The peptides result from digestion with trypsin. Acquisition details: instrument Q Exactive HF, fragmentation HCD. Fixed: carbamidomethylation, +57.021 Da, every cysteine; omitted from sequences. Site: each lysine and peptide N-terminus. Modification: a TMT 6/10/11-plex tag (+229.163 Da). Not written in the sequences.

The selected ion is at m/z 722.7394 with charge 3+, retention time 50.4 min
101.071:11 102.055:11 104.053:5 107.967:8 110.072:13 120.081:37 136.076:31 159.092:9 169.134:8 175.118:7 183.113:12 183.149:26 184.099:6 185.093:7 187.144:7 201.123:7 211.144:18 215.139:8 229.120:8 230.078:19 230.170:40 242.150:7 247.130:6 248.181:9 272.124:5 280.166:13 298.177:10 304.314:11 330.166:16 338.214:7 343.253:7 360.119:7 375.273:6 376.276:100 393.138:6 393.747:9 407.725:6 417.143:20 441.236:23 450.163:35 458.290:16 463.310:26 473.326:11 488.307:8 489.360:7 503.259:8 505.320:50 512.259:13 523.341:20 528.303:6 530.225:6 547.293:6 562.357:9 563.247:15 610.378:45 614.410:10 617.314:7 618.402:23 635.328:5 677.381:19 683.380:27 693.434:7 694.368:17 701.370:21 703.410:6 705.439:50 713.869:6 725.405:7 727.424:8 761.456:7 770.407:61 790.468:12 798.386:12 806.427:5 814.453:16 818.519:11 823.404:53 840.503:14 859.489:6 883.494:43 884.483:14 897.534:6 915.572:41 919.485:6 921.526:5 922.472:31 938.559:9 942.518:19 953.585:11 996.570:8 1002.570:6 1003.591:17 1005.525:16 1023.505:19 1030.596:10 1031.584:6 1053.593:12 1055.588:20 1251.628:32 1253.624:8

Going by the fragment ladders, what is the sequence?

The 3+ precursor at m/z 722.7394 corresponds to a neutral mass of 2165.196 Da.

y ions in order from the C-terminus, measured from water plus a proton (19.018):
y1 376.276: +357.258 = K(+229.16)
y2 505.320: +129.044 = E
y3 618.402: +113.082 = L/I
y4 705.439: +87.037 = S
y5 818.519: +113.080 = L/I
y6 915.572: +97.053 = P
y7 1030.596: +115.024 = D
Remaining mass between the last y ion and MH+: 1135.61 = an open gap

b-ion series, N-terminus onward, starting at 1.007 (a proton):
b(n) 547.293: +546.286 = a gap that could be M + W, after taking off the terminal +229.16
b(n) 694.368: +147.075 = F
b(n) 823.404: +129.036 = E
b(n) 922.472: +99.068 = V
b(n) 1251.628: +329.156 = an open gap

Between the cleavages of b 922.472 and y 1030.596, by the precursor mass: 214.14 = a gap that could be L/I + T

Sequence with mass gaps: (546.286 Da)FEV(214.14 Da)DPLSLEK. Leu and Ile weigh the same, so both are written L.

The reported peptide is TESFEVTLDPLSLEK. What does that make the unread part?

[TMT6plex]-TES weighs 546.285, for the gap of 546.286.
TL weighs 214.132, for the gap of 214.14.
Whole peptide: calculated 2165.187 Da, measured 2165.196.

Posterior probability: 99%
Marked peaks: 102.055 imm. E, 120.081 imm. F, 230.170 whole tag, 280.166 int. PLS-H2O, 298.177 int. PLS, 330.166 int. EVT, 376.276 y1, 458.290 y6++, 505.320 y2, 547.293 b3, 618.402 y3, 694.368 b4, 705.439 y4, 818.519 y5, 823.404 b5, 915.572 y6, 922.472 b6, 1030.596 y7, 1251.628 b9